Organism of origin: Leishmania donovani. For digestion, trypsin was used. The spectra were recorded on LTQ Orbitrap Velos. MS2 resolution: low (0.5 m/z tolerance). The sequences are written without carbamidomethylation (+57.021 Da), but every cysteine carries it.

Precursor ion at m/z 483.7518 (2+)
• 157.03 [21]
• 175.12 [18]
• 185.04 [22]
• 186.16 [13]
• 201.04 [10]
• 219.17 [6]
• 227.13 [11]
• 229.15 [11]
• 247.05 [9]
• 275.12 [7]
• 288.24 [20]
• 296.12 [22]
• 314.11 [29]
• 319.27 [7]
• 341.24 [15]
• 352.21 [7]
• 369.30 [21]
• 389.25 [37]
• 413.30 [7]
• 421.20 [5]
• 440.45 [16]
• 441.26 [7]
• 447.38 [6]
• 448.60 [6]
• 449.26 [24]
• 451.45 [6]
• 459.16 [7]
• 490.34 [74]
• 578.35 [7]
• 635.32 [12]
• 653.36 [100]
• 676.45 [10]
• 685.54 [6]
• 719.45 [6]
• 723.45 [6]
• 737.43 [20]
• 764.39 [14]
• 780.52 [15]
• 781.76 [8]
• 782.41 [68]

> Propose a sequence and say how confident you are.
SPEYTTLR - 0.99

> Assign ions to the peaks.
[(175.12, "y1"), (288.24, "y2"), (389.25, "y3"), (490.34, "y4"), (653.36, "y5"), (782.41, "y6"), (440.45, "y7²⁺"), (185.04, "b2"), (314.11, "b3"), (578.35, "b5"), (635.32, "y5-H2O"), (296.12, "b3-H2O"), (459.16, "b4-H2O"), (157.03, "a2 or y1-H2O"), (764.39, "y6-H2O or a7")]

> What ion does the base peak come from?
Ion: y5. m/z: 653.36. Corresponds to the last 5 residues (YTTLR), charge 1+.

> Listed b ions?
b2, b3 and b5.